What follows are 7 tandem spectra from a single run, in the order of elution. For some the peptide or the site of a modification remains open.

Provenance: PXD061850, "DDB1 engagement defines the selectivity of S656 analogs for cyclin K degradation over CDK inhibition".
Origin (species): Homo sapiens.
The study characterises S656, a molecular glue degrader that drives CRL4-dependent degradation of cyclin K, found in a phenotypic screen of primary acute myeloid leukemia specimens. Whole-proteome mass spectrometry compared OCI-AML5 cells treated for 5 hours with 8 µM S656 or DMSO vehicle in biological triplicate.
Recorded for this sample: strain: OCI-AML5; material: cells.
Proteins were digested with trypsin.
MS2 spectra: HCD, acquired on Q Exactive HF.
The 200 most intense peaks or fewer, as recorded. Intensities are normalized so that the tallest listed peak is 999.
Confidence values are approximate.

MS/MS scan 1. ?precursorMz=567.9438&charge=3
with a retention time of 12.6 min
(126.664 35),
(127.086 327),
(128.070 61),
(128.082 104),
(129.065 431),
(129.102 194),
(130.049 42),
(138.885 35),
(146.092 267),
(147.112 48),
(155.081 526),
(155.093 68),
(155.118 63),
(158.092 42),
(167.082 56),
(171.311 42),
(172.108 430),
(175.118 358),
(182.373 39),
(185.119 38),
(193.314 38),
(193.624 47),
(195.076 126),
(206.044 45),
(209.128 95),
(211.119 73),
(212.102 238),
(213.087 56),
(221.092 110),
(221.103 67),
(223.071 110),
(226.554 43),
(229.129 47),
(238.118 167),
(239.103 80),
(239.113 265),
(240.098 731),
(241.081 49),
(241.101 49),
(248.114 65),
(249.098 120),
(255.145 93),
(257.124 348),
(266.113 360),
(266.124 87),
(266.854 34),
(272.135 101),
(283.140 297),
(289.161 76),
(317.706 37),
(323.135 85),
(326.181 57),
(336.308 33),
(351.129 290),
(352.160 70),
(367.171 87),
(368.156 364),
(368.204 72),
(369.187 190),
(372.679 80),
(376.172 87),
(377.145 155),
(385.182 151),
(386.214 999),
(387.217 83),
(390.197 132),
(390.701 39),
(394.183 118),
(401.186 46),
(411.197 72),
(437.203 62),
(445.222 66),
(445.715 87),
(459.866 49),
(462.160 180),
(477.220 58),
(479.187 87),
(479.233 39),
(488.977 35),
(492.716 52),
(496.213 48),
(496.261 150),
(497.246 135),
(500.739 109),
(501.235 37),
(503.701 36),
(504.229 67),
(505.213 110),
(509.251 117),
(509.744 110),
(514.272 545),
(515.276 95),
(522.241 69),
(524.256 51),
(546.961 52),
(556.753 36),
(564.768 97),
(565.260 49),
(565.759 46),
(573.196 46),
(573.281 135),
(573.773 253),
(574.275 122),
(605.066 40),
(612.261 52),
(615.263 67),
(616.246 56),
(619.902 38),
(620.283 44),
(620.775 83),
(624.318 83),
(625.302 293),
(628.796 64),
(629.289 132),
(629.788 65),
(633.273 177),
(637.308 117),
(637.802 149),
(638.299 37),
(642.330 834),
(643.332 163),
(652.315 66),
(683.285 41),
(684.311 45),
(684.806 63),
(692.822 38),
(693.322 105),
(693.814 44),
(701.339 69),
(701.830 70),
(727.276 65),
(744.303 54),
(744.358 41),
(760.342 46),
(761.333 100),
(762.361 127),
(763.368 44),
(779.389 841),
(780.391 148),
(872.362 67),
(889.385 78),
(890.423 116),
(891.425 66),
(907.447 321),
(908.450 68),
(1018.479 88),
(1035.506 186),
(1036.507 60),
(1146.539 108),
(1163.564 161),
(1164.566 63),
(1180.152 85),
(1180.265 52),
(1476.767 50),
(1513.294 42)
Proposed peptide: no confident match

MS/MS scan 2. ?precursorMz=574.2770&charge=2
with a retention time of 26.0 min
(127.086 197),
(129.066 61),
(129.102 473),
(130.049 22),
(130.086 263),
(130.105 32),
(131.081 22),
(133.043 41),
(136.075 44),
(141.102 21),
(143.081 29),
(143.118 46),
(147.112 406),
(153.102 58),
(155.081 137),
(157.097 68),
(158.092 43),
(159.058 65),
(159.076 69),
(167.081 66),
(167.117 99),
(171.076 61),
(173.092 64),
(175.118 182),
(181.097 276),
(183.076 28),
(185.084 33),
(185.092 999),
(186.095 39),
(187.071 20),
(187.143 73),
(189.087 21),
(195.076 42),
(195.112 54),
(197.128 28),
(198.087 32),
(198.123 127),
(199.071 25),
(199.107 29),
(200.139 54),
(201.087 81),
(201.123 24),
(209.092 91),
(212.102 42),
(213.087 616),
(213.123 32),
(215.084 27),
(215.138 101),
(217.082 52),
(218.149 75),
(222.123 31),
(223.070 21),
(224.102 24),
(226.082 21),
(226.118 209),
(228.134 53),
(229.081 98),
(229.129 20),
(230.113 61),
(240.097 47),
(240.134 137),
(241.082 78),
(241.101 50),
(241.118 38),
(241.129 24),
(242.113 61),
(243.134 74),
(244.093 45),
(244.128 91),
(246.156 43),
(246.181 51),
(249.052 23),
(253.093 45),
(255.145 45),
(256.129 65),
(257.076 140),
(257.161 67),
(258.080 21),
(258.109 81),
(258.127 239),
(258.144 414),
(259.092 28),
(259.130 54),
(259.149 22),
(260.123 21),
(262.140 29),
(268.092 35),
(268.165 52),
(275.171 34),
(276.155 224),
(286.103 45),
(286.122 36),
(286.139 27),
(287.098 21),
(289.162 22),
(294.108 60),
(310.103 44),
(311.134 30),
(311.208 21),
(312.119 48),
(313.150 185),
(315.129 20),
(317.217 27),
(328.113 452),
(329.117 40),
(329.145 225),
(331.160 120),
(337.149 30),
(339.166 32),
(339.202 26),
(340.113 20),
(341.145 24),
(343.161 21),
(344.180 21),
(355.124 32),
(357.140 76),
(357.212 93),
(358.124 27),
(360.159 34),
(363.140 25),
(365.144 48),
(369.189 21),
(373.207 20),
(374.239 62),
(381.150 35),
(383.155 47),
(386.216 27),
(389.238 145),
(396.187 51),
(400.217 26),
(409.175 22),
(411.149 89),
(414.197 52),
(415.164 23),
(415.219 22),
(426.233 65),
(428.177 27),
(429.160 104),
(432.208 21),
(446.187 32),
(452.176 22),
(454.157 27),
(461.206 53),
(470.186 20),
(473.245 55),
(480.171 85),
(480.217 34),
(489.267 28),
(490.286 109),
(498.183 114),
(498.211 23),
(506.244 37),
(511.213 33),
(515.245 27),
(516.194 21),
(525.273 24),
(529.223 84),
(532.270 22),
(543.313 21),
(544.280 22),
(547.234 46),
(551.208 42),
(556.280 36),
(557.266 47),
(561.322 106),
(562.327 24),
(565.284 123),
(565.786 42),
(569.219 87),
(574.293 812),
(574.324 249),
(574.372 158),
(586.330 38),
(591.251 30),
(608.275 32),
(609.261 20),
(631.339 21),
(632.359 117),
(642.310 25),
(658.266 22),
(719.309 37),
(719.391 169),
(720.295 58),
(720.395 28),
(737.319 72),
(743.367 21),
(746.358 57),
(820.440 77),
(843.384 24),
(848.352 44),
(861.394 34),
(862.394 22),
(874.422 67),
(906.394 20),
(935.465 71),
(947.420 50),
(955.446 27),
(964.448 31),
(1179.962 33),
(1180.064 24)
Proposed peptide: [Delta:H(2)C(2)]-ADDTSAATIEK
Probability: 85%
Theoretical neutral mass: 1146.5404 Da
Backbone bonds with an ion: 9 of 10
Fragment annotation:
129.102: y1-H2O+
130.086: y1-NH3+
130.105: y1-H2O+ isotope
131.081: internal SA-CO
143.081: internal AA
147.112: y1+
155.081: internal AT-H2O
159.076: internal SA
171.076: internal TS-H2O
173.092: internal AT
185.092: a2+
186.095: a2+ isotope
187.143: internal TI-CO
189.087: internal TS
195.076: b2-H2O+
197.128: internal TI-H2O
199.071: internal DT-H2O
212.102: internal SAA-H2O
213.087: b2+
215.138: internal TI
217.082: internal DT
226.118: internal AAT-H2O
230.113: internal SAA
242.113: internal TSA-H2O
243.134: internal IE
244.128: internal AAT
258.144: y2-H2O+
259.149: y2-H2O+ isotope
260.123: internal TSA
276.155: y2+
310.103: b3-H2O+
328.113: b3+
329.117: b3+ isotope
331.160: internal TSAA
344.180: internal TIE
357.212: internal AATI
389.238: y3+
411.149: b4-H2O+
415.219: internal ATIE
429.160: b4+
490.286: y4+
498.183: b5-H2O+
516.194: b5+
543.313: y5-H2O+
561.322: y5+
562.327: y5+ isotope
569.219: b6-H2O+
632.359: y6+
658.266: b7+
719.391: y7+
720.395: y7+ isotope
820.440: y8+
935.465: y9+

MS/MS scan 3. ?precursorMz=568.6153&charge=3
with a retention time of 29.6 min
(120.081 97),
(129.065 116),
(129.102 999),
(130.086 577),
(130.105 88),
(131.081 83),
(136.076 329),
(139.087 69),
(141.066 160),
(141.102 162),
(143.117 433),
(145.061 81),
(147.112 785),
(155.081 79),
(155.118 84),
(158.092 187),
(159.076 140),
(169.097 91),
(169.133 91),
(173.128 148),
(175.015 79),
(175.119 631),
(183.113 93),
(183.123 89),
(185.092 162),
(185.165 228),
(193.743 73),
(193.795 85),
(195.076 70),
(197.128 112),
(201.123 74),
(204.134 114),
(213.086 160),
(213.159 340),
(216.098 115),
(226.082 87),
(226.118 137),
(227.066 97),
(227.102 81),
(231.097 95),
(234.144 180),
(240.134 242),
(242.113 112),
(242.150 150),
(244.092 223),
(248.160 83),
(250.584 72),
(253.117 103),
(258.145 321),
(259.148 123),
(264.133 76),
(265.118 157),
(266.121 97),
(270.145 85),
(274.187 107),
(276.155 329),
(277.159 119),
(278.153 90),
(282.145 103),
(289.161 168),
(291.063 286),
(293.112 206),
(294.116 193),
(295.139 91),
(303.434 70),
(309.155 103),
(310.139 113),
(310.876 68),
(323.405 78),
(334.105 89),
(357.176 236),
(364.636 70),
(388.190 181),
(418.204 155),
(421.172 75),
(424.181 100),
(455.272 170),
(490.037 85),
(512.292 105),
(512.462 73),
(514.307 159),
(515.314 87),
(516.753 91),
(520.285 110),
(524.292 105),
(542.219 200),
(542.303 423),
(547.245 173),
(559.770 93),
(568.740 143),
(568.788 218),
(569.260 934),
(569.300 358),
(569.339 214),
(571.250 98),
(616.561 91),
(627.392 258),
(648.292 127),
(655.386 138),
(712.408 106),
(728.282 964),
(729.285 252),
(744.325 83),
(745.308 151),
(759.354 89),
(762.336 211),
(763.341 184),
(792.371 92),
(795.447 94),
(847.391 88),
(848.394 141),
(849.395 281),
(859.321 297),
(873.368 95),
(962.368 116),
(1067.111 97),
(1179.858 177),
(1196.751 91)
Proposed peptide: [Carbamidomethyl]-RLQSIGTENTEENR
Probability: 70%
Fragment annotation:
158.092: y1-NH3+
175.119: y1+
265.118: y4-H2O++
289.161: y2+
418.204: y3+
455.272: b3+
514.307: a4+
515.314: a4+ isotope
524.292: b4-H2O+
542.303: b4+
547.245: y4+
627.392: a5+
648.292: y5+
655.386: b5+
712.408: b6+
744.325: y6-H2O+
745.308: y6-NH3+
762.336: y6+
763.341: y6+ isotope
795.447: b7-H2O+
873.368: y7-H2O+

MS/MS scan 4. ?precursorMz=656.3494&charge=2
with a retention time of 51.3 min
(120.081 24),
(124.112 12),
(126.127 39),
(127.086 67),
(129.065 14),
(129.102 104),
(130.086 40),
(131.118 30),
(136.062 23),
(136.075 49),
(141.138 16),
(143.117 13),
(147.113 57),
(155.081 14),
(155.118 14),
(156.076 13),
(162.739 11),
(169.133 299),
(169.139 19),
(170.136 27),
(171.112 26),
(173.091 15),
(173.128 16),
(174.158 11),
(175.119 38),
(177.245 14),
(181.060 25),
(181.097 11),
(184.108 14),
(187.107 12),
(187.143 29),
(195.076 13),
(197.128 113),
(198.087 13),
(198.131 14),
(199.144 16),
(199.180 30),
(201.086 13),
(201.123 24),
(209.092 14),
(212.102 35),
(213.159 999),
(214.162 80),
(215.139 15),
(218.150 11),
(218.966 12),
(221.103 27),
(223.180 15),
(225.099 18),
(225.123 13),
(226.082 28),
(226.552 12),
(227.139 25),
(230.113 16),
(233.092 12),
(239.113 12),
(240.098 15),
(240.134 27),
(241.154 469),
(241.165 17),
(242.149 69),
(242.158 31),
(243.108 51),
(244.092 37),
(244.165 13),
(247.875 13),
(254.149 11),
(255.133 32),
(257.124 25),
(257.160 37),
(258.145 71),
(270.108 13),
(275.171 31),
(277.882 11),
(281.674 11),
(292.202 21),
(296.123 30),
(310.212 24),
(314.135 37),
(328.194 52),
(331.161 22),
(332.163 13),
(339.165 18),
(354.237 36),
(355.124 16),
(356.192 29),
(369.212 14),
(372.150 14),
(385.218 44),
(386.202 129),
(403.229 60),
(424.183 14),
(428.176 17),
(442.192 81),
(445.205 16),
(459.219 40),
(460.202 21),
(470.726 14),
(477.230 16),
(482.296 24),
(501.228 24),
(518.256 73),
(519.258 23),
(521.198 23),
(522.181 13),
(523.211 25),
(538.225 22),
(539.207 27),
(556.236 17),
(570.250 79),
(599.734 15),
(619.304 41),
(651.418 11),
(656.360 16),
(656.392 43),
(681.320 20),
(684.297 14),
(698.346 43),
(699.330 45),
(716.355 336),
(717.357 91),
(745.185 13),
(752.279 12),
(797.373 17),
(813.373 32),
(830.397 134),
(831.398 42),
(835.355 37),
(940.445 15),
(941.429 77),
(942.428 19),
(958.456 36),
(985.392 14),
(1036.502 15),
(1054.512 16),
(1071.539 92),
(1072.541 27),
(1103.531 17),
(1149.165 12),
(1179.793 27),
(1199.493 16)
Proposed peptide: [Delta:H(2)C(2)]-TIIQNPTDQQK
Probability: 85%
Theoretical neutral mass: 1310.6830 Da
Backbone bonds with an ion: 9 of 10
Fragment annotation:
129.102: y1-H2O+
130.086: y1-NH3+
147.113: y1+
184.108: internal NP-CO
212.102: internal NP
213.159: a2+
214.162: a2+ isotope
241.154: b2+
242.149: internal IQ
242.158: b2+ isotope
243.108: internal QN
244.092: internal DQ
257.124: internal QQ
257.160: y2-H2O+
258.145: y2-NH3+
275.171: y2+
296.123: internal PTD-H2O
314.135: internal PTD
354.237: b3+
356.192: internal IQN
372.150: internal DQQ
385.218: y3-H2O+
386.202: y3-NH3+
403.229: y3+
428.176: internal NPTD
442.192: internal PTDQ
470.726: y8-H2O++
482.296: b4+
501.228: y4-NH3+
518.256: y4+
519.258: y4+ isotope
570.250: internal PTDQQ
619.304: y5+
698.346: y6-H2O+
699.330: y6-NH3+
716.355: y6+
717.357: y6+ isotope
813.373: y7-NH3+
830.397: y7+
831.398: y7+ isotope
940.445: y8-H2O+
941.429: y8-NH3+
942.428: y8-NH3+ isotope
958.456: y8+
1054.512: y9-NH3+
1071.539: y9+
1072.541: y9+ isotope

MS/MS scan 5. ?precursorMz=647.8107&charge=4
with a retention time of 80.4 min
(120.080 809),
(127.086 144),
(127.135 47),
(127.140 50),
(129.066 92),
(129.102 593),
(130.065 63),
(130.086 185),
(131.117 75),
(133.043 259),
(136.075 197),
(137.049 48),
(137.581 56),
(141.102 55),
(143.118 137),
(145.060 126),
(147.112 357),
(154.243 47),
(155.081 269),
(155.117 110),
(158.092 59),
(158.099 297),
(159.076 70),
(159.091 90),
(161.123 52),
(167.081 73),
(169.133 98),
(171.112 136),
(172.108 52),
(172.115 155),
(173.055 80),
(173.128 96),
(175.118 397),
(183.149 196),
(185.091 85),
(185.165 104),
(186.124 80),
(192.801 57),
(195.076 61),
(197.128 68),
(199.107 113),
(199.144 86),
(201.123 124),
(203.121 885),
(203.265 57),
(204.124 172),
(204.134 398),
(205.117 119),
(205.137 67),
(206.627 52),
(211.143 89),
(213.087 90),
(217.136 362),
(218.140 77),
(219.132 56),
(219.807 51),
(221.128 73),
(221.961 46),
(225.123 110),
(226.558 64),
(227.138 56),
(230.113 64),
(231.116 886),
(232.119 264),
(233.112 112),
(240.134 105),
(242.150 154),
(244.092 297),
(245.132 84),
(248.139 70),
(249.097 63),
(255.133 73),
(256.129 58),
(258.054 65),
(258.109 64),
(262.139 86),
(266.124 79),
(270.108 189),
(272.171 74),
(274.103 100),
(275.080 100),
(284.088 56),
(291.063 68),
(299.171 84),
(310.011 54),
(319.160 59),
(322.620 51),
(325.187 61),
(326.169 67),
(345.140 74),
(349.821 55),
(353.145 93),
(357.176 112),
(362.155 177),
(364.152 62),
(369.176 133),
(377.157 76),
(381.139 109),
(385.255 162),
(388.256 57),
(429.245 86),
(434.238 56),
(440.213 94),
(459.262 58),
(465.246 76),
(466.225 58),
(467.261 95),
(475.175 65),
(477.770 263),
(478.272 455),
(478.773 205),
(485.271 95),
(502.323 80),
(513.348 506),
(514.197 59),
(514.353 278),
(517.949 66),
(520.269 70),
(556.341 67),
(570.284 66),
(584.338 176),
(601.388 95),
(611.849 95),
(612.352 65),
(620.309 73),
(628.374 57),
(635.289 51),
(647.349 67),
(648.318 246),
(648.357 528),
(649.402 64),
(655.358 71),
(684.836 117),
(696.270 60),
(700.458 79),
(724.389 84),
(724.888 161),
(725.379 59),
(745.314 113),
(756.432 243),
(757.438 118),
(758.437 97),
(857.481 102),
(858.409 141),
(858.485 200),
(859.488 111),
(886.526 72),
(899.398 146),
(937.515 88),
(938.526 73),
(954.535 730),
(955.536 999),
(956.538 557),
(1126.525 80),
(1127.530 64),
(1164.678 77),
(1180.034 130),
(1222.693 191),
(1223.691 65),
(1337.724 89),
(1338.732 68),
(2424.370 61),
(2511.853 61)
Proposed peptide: [Delta:H(2)C(2)]-KTQTVC[Carbamidomethyl]NFTDGALVQHQEWDGK
Probability: 35%
Fragment annotation:
120.080: imm. F
129.102: y1-H2O+
130.086: y1-NH3+
133.043: imm. C(cam)
147.112: y1+
155.117: b1+
159.091: imm. W
186.124: y2-H2O+
204.134: y2+
205.137: y2+ isotope
319.160: y3+
467.261: b4-H2O+
485.271: b4+
556.341: a5+
584.338: b5+
620.309: y10++
745.314: y6-NH3+
858.409: b7+
899.398: y7+
1126.525: y9+
1127.530: y9+ isotope

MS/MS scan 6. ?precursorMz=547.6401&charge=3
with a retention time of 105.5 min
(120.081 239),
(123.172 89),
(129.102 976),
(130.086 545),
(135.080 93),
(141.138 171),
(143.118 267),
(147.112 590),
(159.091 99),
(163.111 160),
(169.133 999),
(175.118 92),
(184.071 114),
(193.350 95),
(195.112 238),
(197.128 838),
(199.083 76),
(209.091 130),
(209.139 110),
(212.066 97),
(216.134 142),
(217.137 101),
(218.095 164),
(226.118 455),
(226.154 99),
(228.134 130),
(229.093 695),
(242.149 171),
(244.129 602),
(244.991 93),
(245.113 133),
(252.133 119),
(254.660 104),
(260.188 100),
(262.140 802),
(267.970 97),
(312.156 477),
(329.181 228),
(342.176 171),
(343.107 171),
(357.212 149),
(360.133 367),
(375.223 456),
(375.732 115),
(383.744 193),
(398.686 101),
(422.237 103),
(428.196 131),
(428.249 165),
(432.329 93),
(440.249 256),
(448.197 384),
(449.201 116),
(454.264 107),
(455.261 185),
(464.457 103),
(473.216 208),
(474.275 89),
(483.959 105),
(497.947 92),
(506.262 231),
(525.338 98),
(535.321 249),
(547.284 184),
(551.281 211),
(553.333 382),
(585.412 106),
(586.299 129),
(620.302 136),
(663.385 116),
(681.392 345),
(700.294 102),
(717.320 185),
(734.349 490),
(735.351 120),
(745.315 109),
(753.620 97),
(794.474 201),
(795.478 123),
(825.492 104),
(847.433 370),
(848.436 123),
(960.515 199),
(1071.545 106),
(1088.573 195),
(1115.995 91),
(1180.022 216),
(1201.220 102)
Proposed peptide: [Delta:H(2)C(2)]-VADKIQLINNMLDK
Probability: 90%
Theoretical neutral mass: 1639.8967 Da
Backbone bonds with an ion: 12 of 13
Fragment annotation:
129.102: y1-H2O+
130.086: y1-NH3+
147.112: y1+
169.133: a2+
197.128: b2+
228.134: internal IN
229.093: internal NN
242.149: internal IQ
244.129: y2-H2O+
245.113: y2-NH3+
262.140: y2+
312.156: b3+
342.176: internal INN
357.212: y3-H2O+
360.133: internal NNM
375.223: y3+
422.237: b4-H2O+
428.249: internal ADKI
440.249: b4+
455.261: internal LINN
473.216: internal INNM
506.262: y4+
525.338: a5+
535.321: b5-H2O+
553.333: b5+
620.302: y5+
663.385: b6-H2O+
681.392: b6+
717.320: y6-NH3+
734.349: y6+
735.351: y6+ isotope
794.474: b7+
795.478: b7+ isotope
847.433: y7+
848.436: y7+ isotope
960.515: y8+
1071.545: y9-NH3+
1088.573: y9+

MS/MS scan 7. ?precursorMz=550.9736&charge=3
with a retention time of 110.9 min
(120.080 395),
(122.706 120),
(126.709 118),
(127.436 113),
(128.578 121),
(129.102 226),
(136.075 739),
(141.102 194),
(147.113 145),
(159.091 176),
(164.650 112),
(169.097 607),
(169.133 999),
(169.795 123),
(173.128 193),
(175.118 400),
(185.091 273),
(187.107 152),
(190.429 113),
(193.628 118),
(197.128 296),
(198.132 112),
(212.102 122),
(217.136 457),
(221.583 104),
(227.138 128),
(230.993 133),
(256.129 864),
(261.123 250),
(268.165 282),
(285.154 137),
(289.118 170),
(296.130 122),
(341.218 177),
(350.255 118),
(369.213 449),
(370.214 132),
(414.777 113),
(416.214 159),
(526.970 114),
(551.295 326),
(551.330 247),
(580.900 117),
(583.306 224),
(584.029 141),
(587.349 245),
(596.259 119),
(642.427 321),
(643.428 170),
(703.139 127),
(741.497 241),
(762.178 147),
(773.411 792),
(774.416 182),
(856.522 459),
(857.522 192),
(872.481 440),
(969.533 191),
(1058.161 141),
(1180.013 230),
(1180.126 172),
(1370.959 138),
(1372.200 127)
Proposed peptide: [Delta:H(2)C(2)]-TGAIVDVPVGEELLGR
Probability: 85%
Theoretical neutral mass: 1649.8988 Da
Backbone bonds with an ion: 9 of 15
Fragment annotation:
175.118: y1+
185.091: b2+
256.129: b3+
341.218: a4+
369.213: b4+
370.214: b4+ isotope
583.306: b6+
587.349: y5+
773.411: y7+
774.416: y7+ isotope
872.481: y8+
969.533: y9+